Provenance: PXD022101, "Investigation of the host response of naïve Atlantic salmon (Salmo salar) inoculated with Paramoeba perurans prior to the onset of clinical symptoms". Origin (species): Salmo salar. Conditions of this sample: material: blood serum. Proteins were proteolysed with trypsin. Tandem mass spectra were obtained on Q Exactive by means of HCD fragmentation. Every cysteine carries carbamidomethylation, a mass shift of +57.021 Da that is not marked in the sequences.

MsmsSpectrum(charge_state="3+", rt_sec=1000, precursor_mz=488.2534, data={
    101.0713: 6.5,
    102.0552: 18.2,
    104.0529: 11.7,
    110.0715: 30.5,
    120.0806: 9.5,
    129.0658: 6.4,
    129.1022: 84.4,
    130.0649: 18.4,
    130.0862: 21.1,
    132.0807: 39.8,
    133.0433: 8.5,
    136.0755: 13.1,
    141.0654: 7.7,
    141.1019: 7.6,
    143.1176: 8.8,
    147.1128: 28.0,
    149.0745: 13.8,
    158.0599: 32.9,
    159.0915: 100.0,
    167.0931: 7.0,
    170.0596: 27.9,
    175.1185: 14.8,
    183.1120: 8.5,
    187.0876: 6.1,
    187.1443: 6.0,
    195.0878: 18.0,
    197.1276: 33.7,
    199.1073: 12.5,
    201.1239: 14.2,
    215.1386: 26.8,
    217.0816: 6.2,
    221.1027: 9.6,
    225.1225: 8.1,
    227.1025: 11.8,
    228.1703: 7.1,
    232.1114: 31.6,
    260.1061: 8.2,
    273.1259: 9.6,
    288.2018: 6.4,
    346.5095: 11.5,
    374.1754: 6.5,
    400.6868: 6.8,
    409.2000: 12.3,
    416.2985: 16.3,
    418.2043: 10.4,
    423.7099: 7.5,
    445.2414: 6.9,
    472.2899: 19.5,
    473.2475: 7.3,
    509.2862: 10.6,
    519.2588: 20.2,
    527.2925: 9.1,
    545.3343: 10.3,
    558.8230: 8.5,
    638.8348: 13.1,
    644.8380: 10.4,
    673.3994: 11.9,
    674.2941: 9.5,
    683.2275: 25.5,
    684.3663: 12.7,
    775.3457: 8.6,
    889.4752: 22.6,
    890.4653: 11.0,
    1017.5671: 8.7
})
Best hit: WCVKSEQELRK (firm, 99%)
Calculated monoisotopic mass: 1461.7398 Da
Precursor mass error: -1.0 ppm
Intensity explained: 37%
Bond coverage: 8 of 10
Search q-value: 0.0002
Neutral mass: 1461.738 Da
Order taken from the database: S5-E6, L9-R10
Peak identities:
y1 +K: 147.1128
y3 +LR: 416.2985
y4 +E: 545.3343
y5 +Q: 673.3994
y7 +SE: 889.4752
y7^2+: 445.2414
y8 +K: 1017.5671
y8^2+: 509.2862
y9^2+ +V: 558.8230
y10^2+ +C: 638.8348
y1-H2O: 129.1022
y1-NH3: 130.0862
int(QELR): 527.2925
Q immonium: 101.0713
E immonium: 102.0552
C(cam) immonium: 133.0433
W immonium: 159.0915